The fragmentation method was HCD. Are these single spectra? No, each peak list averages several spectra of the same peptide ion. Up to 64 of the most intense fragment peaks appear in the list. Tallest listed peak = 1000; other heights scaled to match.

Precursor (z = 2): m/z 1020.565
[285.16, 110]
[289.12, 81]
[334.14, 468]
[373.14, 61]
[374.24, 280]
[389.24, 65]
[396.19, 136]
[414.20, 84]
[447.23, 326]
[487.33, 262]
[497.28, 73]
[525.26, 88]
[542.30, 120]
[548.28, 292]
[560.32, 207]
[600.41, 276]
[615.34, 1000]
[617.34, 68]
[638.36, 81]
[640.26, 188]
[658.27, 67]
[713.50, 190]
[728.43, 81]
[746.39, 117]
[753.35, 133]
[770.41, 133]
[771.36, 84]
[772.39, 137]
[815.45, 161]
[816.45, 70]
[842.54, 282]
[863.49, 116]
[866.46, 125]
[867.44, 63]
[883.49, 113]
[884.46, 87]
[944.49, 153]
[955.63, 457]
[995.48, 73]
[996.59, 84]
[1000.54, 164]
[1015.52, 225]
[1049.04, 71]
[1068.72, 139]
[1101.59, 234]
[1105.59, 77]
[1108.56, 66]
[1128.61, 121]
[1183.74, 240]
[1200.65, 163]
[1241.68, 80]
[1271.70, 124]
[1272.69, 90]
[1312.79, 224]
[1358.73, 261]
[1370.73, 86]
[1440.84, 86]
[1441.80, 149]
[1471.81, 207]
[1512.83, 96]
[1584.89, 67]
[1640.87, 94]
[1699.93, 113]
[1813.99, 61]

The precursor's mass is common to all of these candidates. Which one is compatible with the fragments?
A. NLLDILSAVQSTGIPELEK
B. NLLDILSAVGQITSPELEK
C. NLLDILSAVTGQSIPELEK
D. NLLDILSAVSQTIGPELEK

Candidate C: NLLDILSAVTGQSIPELEK. b and y ions that find a matching peak: 10 for A, 10 for B, 12 for C and 9 for D.

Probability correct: 99%
Identified fragments:
| m/z | ion |
|---|---|
| 389.24 | y3 |
| 615.34 | y5 |
| 728.43 | y6 |
| 815.45 | y7 |
| 1000.54 | y9 |
| 1101.59 | y10 |
| 1200.65 | y11 |
| 1271.70 | y12 |
| 1358.73 | y13 |
| 1471.81 | y14 |
| 1584.89 | y15 |
| 1699.93 | y16 |
| 542.30 | y10-H2O++ |
| 816.45 | y7 isotope |
| 1272.69 | y12 isotope |